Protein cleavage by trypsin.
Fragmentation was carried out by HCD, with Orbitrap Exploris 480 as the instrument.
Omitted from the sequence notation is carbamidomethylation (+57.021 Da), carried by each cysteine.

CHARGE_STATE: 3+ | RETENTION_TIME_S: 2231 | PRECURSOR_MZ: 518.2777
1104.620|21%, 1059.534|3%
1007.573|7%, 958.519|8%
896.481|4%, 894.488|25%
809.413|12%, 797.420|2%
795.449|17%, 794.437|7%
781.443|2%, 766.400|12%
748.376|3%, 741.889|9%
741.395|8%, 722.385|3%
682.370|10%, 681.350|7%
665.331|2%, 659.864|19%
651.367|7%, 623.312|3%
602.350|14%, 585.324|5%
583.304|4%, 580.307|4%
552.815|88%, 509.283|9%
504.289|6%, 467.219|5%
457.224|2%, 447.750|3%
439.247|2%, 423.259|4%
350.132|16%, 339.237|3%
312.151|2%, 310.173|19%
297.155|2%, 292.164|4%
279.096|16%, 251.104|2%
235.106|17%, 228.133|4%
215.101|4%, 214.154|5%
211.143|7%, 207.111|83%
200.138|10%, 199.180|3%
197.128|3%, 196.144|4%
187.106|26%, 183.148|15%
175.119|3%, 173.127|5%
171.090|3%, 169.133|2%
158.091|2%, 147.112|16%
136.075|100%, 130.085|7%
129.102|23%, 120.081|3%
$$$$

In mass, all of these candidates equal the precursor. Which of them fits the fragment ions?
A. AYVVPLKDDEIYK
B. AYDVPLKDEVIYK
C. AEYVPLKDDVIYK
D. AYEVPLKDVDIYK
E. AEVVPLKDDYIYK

The answer is B. Matched b and y fragment ions: 6 for A, 16 for B, 4 for C, 6 for D and 4 for E.

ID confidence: very high, 99%
Matched peaks: {"129.10": "y1-H2O", "130.09": "y1-NH3", "136.08": "immonium Y", "147.11": "y1", "169.13": "internal VP-CO", "183.15": "internal PL-CO", "187.11": "internal DV-CO", "197.13": "internal VP", "207.11": "a2", "211.14": "internal PL", "215.10": "internal DV", "235.11": "b2", "279.10": "internal YD", "292.16": "y2-H2O", "310.17": "y2", "312.15": "internal DVP", "339.24": "internal PLK", "350.13": "b3", "423.26": "y3", "447.75": "y7(2+)", "457.22": "internal DEVI", "504.29": "y8(2+)", "552.82": "y9(2+)", "583.30": "internal PLKDE", "602.35": "y10(2+)", "651.37": "y5", "659.86": "y11(2+)", "682.37": "internal PLKDEV", "741.40": "y12(2+)", "748.38": "y6-H2O", "766.40": "y6", "894.49": "y7", "1007.57": "y8", "1104.62": "y9"}